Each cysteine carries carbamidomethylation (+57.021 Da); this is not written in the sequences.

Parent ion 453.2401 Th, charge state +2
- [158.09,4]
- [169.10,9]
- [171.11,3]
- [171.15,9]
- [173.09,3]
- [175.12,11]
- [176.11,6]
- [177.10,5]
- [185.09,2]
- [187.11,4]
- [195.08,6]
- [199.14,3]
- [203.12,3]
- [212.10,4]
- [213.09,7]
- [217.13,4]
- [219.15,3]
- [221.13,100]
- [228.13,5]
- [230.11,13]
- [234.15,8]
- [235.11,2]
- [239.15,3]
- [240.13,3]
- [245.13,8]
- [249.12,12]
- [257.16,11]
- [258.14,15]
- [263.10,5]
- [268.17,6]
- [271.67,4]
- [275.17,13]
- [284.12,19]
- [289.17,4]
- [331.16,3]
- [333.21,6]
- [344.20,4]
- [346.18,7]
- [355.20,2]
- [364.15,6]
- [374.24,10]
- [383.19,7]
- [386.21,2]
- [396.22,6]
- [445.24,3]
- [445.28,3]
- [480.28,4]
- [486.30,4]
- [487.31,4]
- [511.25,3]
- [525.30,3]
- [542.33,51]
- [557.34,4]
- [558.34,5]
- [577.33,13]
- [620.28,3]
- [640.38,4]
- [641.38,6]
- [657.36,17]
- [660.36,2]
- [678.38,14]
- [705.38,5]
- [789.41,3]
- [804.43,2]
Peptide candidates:
#1 TFDPAVQK (99%)
Modifications: none; Molecular formula: C41H64N10O13; Cleavages seen: 5 of 7; Protein: Amidohydrolase family protein (SPO2468, Q5LQM0); Species: Ruegeria pomeroyi; Order not shown by the fragments: T1-F2, Q7-K8
Assigned peaks: 221.13 is a(2), 542.33 is y(5), 284.12 is internal-DPA, 657.36 is y(6), 258.14 is y(2)-NH3, 275.17 is y(2), 249.12 is b(2), 257.16 is y(2)-H2O, 374.24 is y(3), 169.10 is internal-PA, 213.09 is internal-DP, 383.19 is internal-DPAV, 268.17 is internal-PAV, 396.22 is internal-PAVQ, 364.15 is b(3), 228.13 is internal-VQ, 263.10 is internal-FD, 271.67 is y(5)²⁺, 445.28 is y(4), 171.11 is internal-AV, 525.30 is y(5)-NH3, 235.11 is internal-FD-CO, 185.09 is internal-DP-CO

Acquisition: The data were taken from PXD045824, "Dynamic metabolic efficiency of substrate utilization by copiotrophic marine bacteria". Species in the dataset: Alteromonas macleodii and Ruegeria pomeroyi DSS-3. Recorded for this sample: strain: DSS-3; material: cells; medium: acetate. Protein digestion was performed with trypsin. Analysis was carried out on Orbitrap Fusion.